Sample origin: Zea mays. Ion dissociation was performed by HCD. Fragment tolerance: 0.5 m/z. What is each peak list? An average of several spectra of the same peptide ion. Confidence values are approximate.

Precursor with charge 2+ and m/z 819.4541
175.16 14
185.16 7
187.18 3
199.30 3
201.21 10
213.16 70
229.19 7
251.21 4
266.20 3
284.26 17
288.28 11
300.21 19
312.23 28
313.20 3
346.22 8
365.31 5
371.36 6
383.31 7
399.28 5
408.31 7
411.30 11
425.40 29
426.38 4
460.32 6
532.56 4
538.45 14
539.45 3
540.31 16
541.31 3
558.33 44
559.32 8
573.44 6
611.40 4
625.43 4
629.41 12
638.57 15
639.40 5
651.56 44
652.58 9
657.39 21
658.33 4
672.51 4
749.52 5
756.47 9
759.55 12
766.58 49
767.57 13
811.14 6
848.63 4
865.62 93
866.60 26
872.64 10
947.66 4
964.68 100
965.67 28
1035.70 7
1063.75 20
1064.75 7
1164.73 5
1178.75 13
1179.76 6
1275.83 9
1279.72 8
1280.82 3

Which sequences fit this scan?
QFSPDVVVDLIHLR
Estimated probability: 99%

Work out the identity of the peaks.
175.16,y1
288.28,y2
425.40,y3
538.45,y4
651.56,y5
766.58,y6
865.62,y7
964.68,y8
1063.75,y9
532.56,y9(2+)
1178.75,y10
1275.83,y11
638.57,y11(2+)
460.32,b4
872.64,b8
408.31,y3-17
749.52,y6-17
848.63,y7-17
947.66,y8-17
629.41,y11-18(2+)
346.22,b3-17
558.33,b5-17
657.39,b6-17
756.47,b7-17
426.38,y3 iso1
539.45,y4 iso1
559.32,b5-17 iso1
652.58,y5 iso1
658.33,b6-17 iso1
767.57,y6 iso1
866.60,y7 iso1
965.67,y8 iso1
1064.75,y9 iso1
1179.76,y10 iso1

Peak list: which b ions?
b4 and b8.

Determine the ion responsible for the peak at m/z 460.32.
m/z 460.32 = b4; the first 4 residues (QFSP), charge 1+.

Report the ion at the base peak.
Ion y8 is the peak at m/z 964.68: the last 8 residues (VVDLIHLR), charge 1+.

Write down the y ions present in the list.
y1, y2, y3, y4, y5, y6, y7, y8, y9, y10 and y11.